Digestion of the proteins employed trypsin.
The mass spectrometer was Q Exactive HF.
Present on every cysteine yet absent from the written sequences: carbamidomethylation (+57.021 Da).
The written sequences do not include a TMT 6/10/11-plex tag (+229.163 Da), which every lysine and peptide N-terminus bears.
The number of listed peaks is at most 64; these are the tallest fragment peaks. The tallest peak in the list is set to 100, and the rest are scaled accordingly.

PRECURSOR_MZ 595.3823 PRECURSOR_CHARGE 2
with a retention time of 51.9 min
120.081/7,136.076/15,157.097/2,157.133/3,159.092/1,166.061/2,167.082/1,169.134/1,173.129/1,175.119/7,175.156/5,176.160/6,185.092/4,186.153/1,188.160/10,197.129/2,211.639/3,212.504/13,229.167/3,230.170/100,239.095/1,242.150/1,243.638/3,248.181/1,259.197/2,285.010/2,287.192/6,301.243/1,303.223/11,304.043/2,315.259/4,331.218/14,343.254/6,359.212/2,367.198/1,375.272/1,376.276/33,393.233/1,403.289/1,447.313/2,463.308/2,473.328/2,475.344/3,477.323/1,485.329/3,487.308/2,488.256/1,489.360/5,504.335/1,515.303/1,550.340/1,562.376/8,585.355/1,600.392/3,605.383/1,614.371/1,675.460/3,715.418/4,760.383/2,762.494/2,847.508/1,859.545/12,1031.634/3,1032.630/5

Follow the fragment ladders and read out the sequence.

Precursor m/z 595.3823, charge 2+, neutral mass 1188.750 Da.

y series, reading in from the C-terminus, initial value water plus a proton (19.018):
y1 376.276: +357.258 = K(+229.16)
y2 475.344: +99.068 = V
y3 562.376: +87.032 = S
y4 675.460: +113.084 = L/I
y5 762.494: +87.034 = S
y6 859.545: +97.051 = P
Taking the last y ion from MH+ leaves 330.21 = T with the terminal +229.16

b-ion series, N-terminus onward, starting at 1.007 (a proton):
b1 331.218: +330.211 = T with the terminal +229.16
b3 515.303: +184.085 = a gap (could be P + S, in either order)
b5 715.418: +200.115 = a gap (could be L/I + S, or T + V, in either order)
The last b ion falls 456.33 short of MH+ minus water, which corresponds to a gap (could be K(+229.16) + V, in either order)

The spectrum matches TPSLSVK, whose calculated mass is 1188.748 Da. Telling L from I takes more than these masses.

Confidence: confident
What each peak is:
| m/z | ion |
|---|---|
| 230.170 | intact tag |
| 303.223 | a1 |
| 331.218 | b1 |
| 376.276 | y1 |
| 475.344 | y2 |
| 487.308 | a3 |
| 515.303 | b3 |
| 562.376 | y3 |
| 675.460 | y4 |
| 715.418 | b5 |
| 762.494 | y5 |
| 859.545 | y6 |